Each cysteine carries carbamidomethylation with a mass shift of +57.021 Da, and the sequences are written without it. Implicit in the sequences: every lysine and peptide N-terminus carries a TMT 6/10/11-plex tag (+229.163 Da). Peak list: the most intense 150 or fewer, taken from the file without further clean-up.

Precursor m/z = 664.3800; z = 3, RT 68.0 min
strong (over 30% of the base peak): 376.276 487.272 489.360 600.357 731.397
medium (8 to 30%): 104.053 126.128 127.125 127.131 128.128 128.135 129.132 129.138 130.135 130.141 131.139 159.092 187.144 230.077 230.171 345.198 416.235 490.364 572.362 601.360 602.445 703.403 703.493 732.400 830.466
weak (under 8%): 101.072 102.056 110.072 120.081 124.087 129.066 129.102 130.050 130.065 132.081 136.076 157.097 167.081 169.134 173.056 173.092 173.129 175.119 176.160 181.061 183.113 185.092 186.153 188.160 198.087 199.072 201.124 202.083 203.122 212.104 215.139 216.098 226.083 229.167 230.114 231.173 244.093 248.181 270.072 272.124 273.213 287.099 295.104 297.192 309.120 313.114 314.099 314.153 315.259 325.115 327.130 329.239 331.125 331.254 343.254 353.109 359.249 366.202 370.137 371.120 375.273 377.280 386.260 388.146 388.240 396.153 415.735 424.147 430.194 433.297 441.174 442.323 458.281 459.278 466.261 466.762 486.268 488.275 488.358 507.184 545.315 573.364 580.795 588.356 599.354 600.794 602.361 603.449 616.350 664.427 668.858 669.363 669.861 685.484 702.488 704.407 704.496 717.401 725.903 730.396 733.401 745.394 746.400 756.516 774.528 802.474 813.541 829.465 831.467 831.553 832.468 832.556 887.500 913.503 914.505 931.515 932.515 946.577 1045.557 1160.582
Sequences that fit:
* DAALMVTNDGATILK | 99%
Elemental formula: C81[13C]8H153N19[15N]2O27S; Theoretical neutral mass: 1990.1175 Da; Error: +0.4 ppm; Cleavages seen: 14 of 14; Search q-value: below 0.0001; Protein match: T-complex protein 1 subunit beta (Cct2, P80314); Species: Mus musculus; Observed mass: 1990.118 Da; Order taken from the database: none
Peak labels: 376.276: y1, 489.360: y2, 602.445: y3, 703.493: y4, 774.528: y5, 831.553: y6, 946.577: y7, 345.198: b1, 416.235: b2, 487.272: b3, 600.357: b4, 731.397: b5, 830.466: b6, 931.515: b7, 1045.557: b8, 1160.582: b9, 359.249: y1-NH3, 685.484: y4-H2O, 756.516: y5-H2O, 813.541: y6-H2O, 913.503: b7-H2O, 388.240: a2, 459.278: a3, 572.362: a4, 703.403: a5, 802.474: a6, 101.072: GA-CO internal, 129.066: GA internal, 173.056: DG internal, 173.092: AT internal, 173.129: VT-CO internal, 183.113: VT-H2O internal, 187.144: TI-CO internal, 198.087: TN-H2O internal, 201.124: VT internal, 202.083: ND-CO internal, 212.104: GAT-H2O internal, 215.139: TI internal, 216.098: TN internal, 230.077: ND internal, 230.114: GAT internal, 244.093: DGA internal, 287.099: NDG internal, 313.114: TND-H2O internal, 331.125: TND internal, 388.146: TNDG internal, 430.194: VTND internal, 104.053: imm(M), 230.171: intact tag, 126.128: tag reporter, 127.125: tag reporter, 127.131: tag reporter, 128.128: tag reporter, 128.135: tag reporter, 129.132: tag reporter, 129.138: tag reporter, 130.135: tag reporter, 130.141: tag reporter, 131.139: tag reporter, 231.173: intact tag iso1, 377.280: y1 iso1, 488.275: b3 iso1, 490.364: y2 iso1, 573.364: a4 iso1, 601.360: b4 iso1, 602.361: b4 iso2, 603.449: y3 iso1, 704.407: a5 iso1, 704.496: y4 iso1, 732.400: b5 iso1, 733.401: b5 iso2, 831.467: b6 iso1, 832.468: b6 iso2, 832.556: y6 iso1, 914.505: b7-H2O iso1, 932.515: b7 iso1

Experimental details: Organism: Mus musculus. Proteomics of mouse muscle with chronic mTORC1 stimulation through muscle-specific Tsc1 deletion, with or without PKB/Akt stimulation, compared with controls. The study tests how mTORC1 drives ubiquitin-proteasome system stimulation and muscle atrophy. Sample conditions: material: skeletal muscle. Digestion was done with trypsin. Note that the instrument was Q Exactive HF.